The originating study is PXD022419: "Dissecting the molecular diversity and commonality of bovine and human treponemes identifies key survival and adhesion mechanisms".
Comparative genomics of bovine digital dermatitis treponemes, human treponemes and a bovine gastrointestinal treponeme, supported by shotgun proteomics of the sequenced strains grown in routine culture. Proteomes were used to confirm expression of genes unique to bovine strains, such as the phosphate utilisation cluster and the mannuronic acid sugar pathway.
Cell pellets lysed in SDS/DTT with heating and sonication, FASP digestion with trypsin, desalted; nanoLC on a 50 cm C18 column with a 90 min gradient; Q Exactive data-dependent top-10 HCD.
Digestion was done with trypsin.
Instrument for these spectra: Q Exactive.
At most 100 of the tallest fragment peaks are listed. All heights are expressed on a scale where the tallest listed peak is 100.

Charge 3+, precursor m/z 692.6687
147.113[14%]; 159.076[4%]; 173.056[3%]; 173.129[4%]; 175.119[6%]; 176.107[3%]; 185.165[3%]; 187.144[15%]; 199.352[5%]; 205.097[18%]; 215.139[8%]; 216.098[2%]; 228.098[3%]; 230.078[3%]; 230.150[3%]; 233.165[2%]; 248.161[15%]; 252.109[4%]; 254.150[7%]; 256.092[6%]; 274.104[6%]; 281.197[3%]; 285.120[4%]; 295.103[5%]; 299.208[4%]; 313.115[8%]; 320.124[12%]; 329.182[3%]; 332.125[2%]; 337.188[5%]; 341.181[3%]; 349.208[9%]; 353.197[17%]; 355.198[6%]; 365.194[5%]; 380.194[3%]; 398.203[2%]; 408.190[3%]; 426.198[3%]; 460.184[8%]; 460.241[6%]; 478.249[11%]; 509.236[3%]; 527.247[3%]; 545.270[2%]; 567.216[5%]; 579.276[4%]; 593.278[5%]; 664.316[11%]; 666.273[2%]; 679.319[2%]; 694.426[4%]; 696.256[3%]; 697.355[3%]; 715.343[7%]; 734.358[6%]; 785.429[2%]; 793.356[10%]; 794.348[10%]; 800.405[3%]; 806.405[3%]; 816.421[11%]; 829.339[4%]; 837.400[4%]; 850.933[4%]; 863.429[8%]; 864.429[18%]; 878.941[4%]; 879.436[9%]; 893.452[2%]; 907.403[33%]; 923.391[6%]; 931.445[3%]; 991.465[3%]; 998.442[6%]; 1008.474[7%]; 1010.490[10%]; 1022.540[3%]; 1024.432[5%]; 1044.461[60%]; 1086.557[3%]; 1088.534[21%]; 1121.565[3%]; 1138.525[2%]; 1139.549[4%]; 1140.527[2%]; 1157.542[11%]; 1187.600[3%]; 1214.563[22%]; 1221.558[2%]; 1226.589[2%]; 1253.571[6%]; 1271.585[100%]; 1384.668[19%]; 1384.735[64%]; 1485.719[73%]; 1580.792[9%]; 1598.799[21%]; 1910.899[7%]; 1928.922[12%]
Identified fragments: y1 = 147.113; y2 = 248.161; y3 = 349.208; y4 = 478.249; y5 = 593.278; y6 = 664.316; y7 = 793.356; y8 = 907.403; y9 = 1044.461; y10 = 1157.542; y10^2+ = 579.276; y11 = 1214.563; y12 = 1271.585; y13 = 1384.668; y14 = 1485.719; y15 = 1598.799; y17^2+ = 878.941; y19 = 1928.922; b2 = 205.097; b3 = 320.124; y2-18 = 230.150; y4-18 = 460.241; y10-17 = 1140.527; y12-18 = 1253.571; y14-18^2+ = 734.358; y15-18 = 1580.792; y19-18 = 1910.899; b5-18 = 460.184; GT internal = 159.076; GD internal = 173.056; TL-28 internal = 187.144; TL internal = 215.139; GDG internal = 230.078; HN internal = 252.109; DGT-18 internal = 256.092; DGT internal = 274.104; TLGG internal = 329.182; LHN internal = 365.194; y17^2+ iso1 = 879.436
Peptide matches:
1) FGDGTLTLGGLHNEADETTK	99%
Chemical formula: C88H138N24O34
Explained intensity: 62%
Cleavages seen: 18 of 19